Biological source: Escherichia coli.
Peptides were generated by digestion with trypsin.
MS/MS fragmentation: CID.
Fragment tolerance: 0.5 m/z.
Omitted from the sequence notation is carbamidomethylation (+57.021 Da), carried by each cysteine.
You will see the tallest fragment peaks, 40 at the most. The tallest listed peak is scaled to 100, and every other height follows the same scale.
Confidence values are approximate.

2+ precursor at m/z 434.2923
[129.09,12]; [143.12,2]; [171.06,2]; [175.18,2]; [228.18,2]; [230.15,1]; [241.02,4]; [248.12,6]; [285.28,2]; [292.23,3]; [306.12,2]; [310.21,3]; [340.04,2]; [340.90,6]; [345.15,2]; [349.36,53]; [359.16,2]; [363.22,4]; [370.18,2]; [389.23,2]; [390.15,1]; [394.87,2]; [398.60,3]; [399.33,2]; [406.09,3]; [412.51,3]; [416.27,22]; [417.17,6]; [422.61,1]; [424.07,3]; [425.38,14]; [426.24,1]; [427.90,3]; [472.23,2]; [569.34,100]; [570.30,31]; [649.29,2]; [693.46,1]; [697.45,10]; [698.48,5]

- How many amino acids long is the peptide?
  The peptide is 8 residues long.

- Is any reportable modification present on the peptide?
  No.

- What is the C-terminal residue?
  Residue: arginine (R).

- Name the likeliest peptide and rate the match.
  AVKPIALR
Posterior probability: 0.99

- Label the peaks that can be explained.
  359.16 (y3) | 569.34 (y5) | 285.28 (y5^2) | 697.45 (y6) | 349.36 (y6^2) | 425.38 (p-H2O^2) | 570.30 (y5 iso1) | 698.48 (y6 iso1)